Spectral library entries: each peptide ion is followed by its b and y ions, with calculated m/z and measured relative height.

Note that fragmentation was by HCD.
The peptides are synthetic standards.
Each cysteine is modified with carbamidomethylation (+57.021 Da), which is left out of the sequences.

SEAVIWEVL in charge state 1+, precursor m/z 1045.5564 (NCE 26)
[132.102, 1] = y1
[217.082, 3] = b2
[231.170, 7] = y2
[288.119, 31] = b3
[360.213, 5] = y3
[387.187, 96] = b4
[500.271, 82] = b5
[546.292, 34] = y4
[659.376, 10] = y5
[686.351, 46] = b6
[758.445, 1] = y6
[815.393, 100] = b7
[914.462, 55] = b8

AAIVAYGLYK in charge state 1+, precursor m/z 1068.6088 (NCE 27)
[256.166, 19] = b3
[310.176, 10] = y2
[355.234, 23] = b4
[423.260, 15] = y3
[426.271, 38] = b5
[480.282, 77] = y4
[589.334, 30] = b6
[643.345, 89] = y5
[646.356, 100] = b7
[714.382, 76] = y6
[759.440, 86] = b8
[813.451, 34] = y7
[922.503, 28] = b9
[926.535, 14] = y8

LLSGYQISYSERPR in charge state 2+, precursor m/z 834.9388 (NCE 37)
[175.119, 38] = y1
[227.175, 82] = b2
[272.172, 88] = y2
[314.207, 15] = b3
[371.229, 11] = b4
[428.273, 43] = y3
[447.725, 12] = y7^2+
[504.267, 21] = y8^2+
[534.292, 14] = b5
[557.315, 6] = y4
[568.296, 19] = y9^2+
[644.347, 24] = y5
[649.828, 18] = y10^2+
[662.351, 16] = b6
[678.339, 29] = y11^2+
[721.855, 100] = y12^2+
[778.397, 52] = y13^2+
[807.411, 22] = y6
[894.443, 77] = y7
[1007.527, 43] = y8
[1135.585, 32] = y9
[1355.670, 14] = y11
[1397.706, 17] = b12
[1442.702, 29] = y12
[1494.759, 6] = b13

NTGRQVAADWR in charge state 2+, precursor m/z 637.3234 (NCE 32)
[175.119, 6] = y1
[216.098, 1] = b2
[361.198, 100] = y2
[429.220, 3] = b4
[476.225, 1] = y3
[529.778, 1] = y9^2+
[547.262, 1] = y4
[557.279, 1] = b5
[580.302, 1] = y10^2+
[618.299, 3] = y5
[656.347, 1] = b6
[717.368, 2] = y6
[727.385, 2] = b7
[798.422, 2] = b8
[845.426, 2] = y7
[913.449, 79] = b9
[1099.528, 2] = b10

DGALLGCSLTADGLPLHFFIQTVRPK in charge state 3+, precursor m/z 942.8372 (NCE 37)
[147.113, 1] = y1
[173.056, 30] = b2
[244.093, 100] = b3
[244.166, 3] = y2
[357.177, 26] = b4
[400.267, 5] = y3
[470.261, 3] = b5
[568.335, 1] = y9^2+
[600.383, 6] = y5
[636.864, 10] = y10^2+
[693.406, 1] = y11^2+
[728.441, 10] = y6
[741.933, 15] = y12^2+
[774.345, 1] = b8
[798.475, 2] = y13^2+
[826.985, 8] = y14^2+
[841.525, 9] = y7
[884.499, 3] = y15^2+
[920.017, 2] = y16^2+
[970.541, 3] = y17^2+
[988.594, 19] = y8
[1027.083, 2] = y18^2+
[1070.599, 2] = y19^2+
[1135.662, 20] = y9
[1150.615, 1] = y20^2+
[1179.125, 4] = y21^2+
[1235.667, 2] = y22^2+
[1272.721, 12] = y10
[1385.805, 3] = y11
[1482.858, 36] = y12
[1595.942, 1] = y13
[1652.964, 4] = y14
[1767.990, 2] = y15
[1839.028, 2] = y16
[1940.075, 1] = y17